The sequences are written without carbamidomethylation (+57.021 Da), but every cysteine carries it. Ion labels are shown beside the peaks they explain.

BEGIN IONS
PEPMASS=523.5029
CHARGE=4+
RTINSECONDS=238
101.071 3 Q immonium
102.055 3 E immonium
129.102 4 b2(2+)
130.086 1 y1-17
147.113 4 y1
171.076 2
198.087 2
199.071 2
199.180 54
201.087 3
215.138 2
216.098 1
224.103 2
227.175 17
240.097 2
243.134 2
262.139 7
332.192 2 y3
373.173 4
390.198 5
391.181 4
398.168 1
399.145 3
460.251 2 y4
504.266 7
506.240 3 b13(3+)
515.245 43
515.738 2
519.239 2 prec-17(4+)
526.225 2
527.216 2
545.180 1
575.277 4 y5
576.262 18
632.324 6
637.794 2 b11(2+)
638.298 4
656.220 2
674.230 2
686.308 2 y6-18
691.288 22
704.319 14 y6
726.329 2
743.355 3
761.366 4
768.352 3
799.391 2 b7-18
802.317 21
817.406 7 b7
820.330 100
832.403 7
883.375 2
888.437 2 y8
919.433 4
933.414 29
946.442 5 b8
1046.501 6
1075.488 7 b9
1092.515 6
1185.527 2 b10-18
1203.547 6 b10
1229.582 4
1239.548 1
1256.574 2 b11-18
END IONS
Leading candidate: KKEENSTEEQALEDQNAK, probability 90%
Modifications: none; Precursor error: +2.9 ppm; Share of listed intensity explained: 16%; Observed mass: 2089.982 Da
Another precursor seems to contribute: QSAEQLEDK [z=2] - b2 216.098, y2 262.139, y3 391.181, y4 504.266, y5 632.324, y6 761.366, y7 832.403, y8 919.433

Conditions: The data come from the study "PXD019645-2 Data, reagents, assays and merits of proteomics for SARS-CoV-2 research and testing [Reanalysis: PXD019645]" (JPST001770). Cell line proteomes, deep-scale with peptide fractionation; LC-MS/MS on an Orbitrap Fusion Lumos; reanalysed with MaxQuant. Proteolysis: trypsin. Instrument of acquisition: Orbitrap Fusion Lumos.